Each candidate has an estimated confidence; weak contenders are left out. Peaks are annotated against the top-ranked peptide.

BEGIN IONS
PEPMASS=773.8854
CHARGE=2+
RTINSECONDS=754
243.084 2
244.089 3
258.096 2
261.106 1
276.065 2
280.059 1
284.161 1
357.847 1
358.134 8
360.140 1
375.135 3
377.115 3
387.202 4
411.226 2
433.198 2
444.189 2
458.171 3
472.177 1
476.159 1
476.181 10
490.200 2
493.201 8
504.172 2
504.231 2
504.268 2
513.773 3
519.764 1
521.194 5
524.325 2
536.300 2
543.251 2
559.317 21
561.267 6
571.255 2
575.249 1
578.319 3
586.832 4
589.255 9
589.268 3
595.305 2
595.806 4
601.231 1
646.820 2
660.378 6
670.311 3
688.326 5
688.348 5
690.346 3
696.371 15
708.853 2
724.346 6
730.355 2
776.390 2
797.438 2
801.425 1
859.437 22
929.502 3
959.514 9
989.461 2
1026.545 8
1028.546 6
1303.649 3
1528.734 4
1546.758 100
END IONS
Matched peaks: 559.32 -> y5 | 696.37 -> y6 +H | 859.44 -> y7 +Y | 536.30 -> y9++ +LV | 586.83 -> y10++ +T | 724.35 -> y12++ +C[+57.0215]D | 375.14 -> b3 +VC[+57.0215]D | 476.18 -> b4 +T | 589.27 -> b5 +L | 688.33 -> b6 +V | 543.25 -> b9++ +YHP | 578.32 -> y10-NH3++ | 458.17 -> b4-H2O | 571.26 -> b5-H2O | 670.31 -> b6-H2O | 561.27 -> a5 | 1546.76 -> prec | 284.16 -> int PSV
Ranked matches:
  VC[+57.0215]DTLVYHPSVTR, very high, 99%
Calculated mass: 1545.7610 Da; Mass error: -3.0 ppm; Bonds covered: 8 of 12; From protein: Peroxisomal membrane protein PMP27 (PEX11, Q12462); Position in protein: 2-14; Neutral mass: 1545.756 Da; Stretches of unproven order: C2-D3, S10-R13

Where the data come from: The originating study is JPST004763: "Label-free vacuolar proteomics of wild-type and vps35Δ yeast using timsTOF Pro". The sample comes from Saccharomyces cerevisiae. Sample details: strain: BY4741; material: isolated vacuoles; genotype: vps35 deletion; time: stationary phase. The proteins were cleaved with trypsin. Measurements were performed with timsTOF Pro as the instrument.